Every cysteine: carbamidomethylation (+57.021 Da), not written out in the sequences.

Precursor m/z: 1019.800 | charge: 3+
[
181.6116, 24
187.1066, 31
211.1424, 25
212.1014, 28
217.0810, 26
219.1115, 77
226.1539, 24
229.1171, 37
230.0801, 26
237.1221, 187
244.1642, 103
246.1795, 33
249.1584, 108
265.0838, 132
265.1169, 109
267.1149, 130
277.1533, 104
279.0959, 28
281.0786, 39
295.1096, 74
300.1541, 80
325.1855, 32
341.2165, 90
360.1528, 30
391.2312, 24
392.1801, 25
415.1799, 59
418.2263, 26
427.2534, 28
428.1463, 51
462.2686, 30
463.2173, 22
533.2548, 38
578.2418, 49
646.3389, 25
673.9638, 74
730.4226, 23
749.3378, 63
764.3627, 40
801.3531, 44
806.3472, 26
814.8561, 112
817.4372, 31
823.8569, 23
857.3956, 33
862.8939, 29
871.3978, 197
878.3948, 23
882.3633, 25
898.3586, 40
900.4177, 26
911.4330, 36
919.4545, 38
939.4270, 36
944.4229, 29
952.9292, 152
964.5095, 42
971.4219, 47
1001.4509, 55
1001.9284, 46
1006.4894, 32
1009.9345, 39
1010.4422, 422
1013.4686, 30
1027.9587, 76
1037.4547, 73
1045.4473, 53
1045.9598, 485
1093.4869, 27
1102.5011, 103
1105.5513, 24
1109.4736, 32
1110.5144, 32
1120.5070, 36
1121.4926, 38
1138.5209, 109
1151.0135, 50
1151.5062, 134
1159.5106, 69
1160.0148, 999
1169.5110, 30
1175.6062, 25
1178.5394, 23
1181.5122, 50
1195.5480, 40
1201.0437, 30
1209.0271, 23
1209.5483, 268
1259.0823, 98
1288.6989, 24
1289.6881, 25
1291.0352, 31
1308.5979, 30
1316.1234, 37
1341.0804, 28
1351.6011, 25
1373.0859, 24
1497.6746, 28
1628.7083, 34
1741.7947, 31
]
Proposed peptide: TYLNGDHVTHPDFMLYDALDVVLYMD - 99%
Modifications: none; Elemental formula: C139H201N31O43S2; Calculated monoisotopic mass: 3056.3936 Da; Share of listed intensity explained: 69%; Measured neutral mass: 3056.378 Da; Specificity: one end was not made by the enzyme; Order not shown by the fragments: T1-Y2, L3-H7, T9-H10, P11-F13, M25-D26
Explained peaks:
* 1160.0148 = b20 2+
* 1045.9598 = b18 2+
* 1010.4422 = b17 2+
* 1209.5483 = b21 2+
* 871.3978 = b15 2+
* 237.1221 = a2
* 952.9292 = b16 2+
* 1151.5062 = b20-NH3 2+
* 265.0838 = y2
* 267.1149 = internal YM-CO
* 814.8561 = b14 2+
* 265.1169 = b2
* 1138.5209 = b10
* 249.1584 = internal YL-CO
* 277.1533 = internal YL
* 1102.5011 = b19 2+
* 1259.0823 = b22 2+
* 300.1541 = internal DAL
* 295.1096 = internal YM
* 1037.4547 = b18-NH3 2+
* 749.3378 = b13 2+
* 415.1799 = internal DALD
* 428.1463 = y3
* 1151.0135 = b20-H2O 2+
* 1001.9284 = b17-NH3 2+
* 801.3531 = b7
* 1121.4926 = b10-NH3
* 229.1171 = internal LD
* 1120.5070 = b10-H2O
* 1628.7083 = b14
* 1741.7947 = b15
* 360.1528 = internal PDF
* 1201.0437 = b21-NH3 2+
* 944.4229 = b16-NH3 2+
* 279.0959 = internal YD
* 1497.6746 = b13
* 427.2534 = internal LDVV
* 900.4177 = b8
* 806.3472 = b14-NH3 2+
* 392.1801 = internal LYD
* 463.2173 = internal LYDA

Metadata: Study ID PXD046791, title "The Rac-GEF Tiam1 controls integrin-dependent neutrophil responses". The sample under study is from Mus musculus. Experimental condition: material: neutrophils; treatment: fMLP; bait GST-Rac1-G15A; extract: GST-Rac1-G15A pull-down, high-pH reversed-phase fractions. Peptides were produced with trypsin as the protease. Mass spectrometer Orbitrap Fusion Lumos, fragmentation HCD.